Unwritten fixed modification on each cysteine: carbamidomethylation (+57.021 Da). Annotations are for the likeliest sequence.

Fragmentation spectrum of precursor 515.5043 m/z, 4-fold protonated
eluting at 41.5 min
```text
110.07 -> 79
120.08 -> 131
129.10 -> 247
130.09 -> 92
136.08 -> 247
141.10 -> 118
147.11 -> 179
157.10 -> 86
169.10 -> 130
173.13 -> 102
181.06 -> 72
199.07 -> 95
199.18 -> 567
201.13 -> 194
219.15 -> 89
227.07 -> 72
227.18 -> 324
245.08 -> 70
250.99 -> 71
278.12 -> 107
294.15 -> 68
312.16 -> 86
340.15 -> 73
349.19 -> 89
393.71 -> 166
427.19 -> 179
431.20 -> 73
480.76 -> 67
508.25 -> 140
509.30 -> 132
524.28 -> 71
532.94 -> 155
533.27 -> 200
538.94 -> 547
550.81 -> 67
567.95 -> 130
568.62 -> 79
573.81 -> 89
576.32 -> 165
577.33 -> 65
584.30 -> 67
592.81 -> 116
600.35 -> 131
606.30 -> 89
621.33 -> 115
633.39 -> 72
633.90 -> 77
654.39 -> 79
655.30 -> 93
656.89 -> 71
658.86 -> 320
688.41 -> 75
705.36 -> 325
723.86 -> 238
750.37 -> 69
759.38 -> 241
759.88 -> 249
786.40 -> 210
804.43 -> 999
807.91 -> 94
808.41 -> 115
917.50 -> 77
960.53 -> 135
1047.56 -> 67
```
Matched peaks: 147.11 -> y1 +K; 508.25 -> y4 +MTE; 621.33 -> y5 +I; 960.53 -> y8 +PNK; 480.76 -> y8²⁺; 1047.56 -> y9 +S; 524.28 -> y9²⁺; 592.81 -> y10²⁺ +H; 723.86 -> y12²⁺ +FD; 759.38 -> y13²⁺ +A; 807.91 -> y14²⁺ +P; 538.94 -> y14³⁺; 567.95 -> y15³⁺ +S; 245.08 -> b2 +ED; 129.10 -> y1-H2O; 130.09 -> y1-NH3; 584.30 -> y10-NH3²⁺; 750.37 -> y13-H2O²⁺; 227.07 -> b2-H2O; 340.15 -> b3-H2O; 427.19 -> b4-H2O; 431.20 -> int(PAFD); 110.07 -> imm H; 120.08 -> imm F; 759.88 -> y13²⁺ 13C; 808.41 -> y14²⁺ 13C
ID: EDLSPAFDHSPNKIMTEK
Assignment confidence: 99%
Modified residues: none
Formula: C89H139N23O31S
Monoisotopic mass: 2057.9728 Da
Error: +7.4 ppm
Explained intensity: 37%
Bonds covered: 11 of 17
From protein: Tyrosine-protein phosphatase non-receptor type 2 (PTPN2, P17706)

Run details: In terms of species, the sample is from Homo sapiens. Enzyme: trypsin. Fragmentation | HCD.